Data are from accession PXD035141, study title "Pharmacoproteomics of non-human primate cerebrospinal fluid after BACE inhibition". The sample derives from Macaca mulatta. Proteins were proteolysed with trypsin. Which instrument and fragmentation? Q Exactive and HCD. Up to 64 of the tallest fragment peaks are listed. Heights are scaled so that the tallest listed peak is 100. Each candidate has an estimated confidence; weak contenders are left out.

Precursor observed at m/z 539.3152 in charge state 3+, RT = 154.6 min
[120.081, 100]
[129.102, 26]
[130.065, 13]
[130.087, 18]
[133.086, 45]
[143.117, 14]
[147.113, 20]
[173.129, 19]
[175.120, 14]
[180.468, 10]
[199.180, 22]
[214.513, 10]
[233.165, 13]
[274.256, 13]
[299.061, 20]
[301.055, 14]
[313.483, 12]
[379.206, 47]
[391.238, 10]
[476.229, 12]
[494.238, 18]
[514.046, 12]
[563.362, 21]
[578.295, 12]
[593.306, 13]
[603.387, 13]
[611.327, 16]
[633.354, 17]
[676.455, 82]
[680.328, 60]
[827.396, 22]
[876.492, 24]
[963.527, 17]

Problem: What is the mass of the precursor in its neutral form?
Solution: 1614.924 Da; that is (m/z − 1.00728) times 3.

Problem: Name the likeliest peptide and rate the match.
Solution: VRPPLIIFSVDGFR
Estimated confidence: firm, 99%

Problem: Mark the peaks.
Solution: 120.08 [immonium F], 175.12 [y1], 379.21 [y3], 476.23 [y4-H2O], 494.24 [y4], 563.36 [b5], 593.31 [y5], 676.46 [b6], 680.33 [y6], 827.40 [y7]